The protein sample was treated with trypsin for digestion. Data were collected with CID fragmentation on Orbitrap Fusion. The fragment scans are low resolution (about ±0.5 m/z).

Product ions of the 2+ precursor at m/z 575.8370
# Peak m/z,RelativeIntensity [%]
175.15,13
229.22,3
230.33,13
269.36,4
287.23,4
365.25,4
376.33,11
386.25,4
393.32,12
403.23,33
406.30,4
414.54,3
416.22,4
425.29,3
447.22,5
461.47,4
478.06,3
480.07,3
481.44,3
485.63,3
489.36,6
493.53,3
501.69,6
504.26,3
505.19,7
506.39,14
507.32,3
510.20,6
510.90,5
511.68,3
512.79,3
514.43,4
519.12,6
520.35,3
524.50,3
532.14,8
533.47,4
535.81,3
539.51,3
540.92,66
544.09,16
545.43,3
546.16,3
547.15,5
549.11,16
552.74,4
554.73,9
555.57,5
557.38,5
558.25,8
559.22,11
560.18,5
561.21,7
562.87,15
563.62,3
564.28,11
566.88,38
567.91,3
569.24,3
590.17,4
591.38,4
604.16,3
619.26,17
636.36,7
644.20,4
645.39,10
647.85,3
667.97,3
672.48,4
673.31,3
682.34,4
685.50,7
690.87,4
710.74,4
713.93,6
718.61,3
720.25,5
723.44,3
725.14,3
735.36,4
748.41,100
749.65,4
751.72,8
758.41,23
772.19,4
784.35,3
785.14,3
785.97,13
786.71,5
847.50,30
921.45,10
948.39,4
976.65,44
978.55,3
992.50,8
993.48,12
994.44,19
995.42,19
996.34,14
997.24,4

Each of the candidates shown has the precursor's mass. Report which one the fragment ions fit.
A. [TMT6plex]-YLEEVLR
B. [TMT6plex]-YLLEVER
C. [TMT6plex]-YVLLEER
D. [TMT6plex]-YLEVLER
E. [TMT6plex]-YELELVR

Choice B, [TMT6plex]-YLLEVER. b and y ion matches: 6 for A, 11 for B, 7 for C, 7 for D and 4 for E.

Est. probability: 0.99
Assignments: b4 748.41; b6 976.65; precursor-H2O^2 566.88; y3 403.23; b5 847.50; y6 758.41; b3 619.26; b2 506.39; y1 175.15; b1 393.32; y5 645.39; y4 532.14; a1 365.25; y3-NH3 386.25; a3 591.38; b2 iso1 507.32